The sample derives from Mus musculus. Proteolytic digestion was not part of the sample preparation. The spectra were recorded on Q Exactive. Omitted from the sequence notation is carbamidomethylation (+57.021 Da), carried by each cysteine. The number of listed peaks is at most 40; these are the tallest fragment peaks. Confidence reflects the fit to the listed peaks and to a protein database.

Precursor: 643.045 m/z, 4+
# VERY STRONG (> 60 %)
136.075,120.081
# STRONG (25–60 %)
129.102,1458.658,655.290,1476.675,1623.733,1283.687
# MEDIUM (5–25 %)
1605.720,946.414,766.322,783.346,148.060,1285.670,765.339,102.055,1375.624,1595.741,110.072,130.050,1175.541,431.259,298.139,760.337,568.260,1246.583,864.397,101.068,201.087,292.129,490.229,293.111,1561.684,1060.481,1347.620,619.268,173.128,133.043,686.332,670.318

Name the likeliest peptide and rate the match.
1. DSICQRSKAEAETFYQSKYEE, 0.99

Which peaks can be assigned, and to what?
102.055 [immonium E], 120.081 [immonium F], 130.050 [y1-H2O], 133.043 [immonium C(cam)], 136.075 [immonium Y], 148.060 [y1], 201.087 [internal AE], 292.129 [internal YQ], 293.111 [internal YE], 298.139 [b3-H2O], 568.260 [y4], 655.290 [y5], 760.337 [b6], 765.339 [y6-H2O], 766.322 [y6-NH3], 783.346 [y6], 946.414 [y7], 1175.541 [b10], 1246.583 [b11], 1347.620 [a12], 1375.624 [b12], 1458.658 [b13-H2O], 1476.675 [b13], 1595.741 [a14], 1605.720 [b14-H2O], 1623.733 [b14]

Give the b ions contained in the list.
b6, b10, b11, b12, b13 and b14.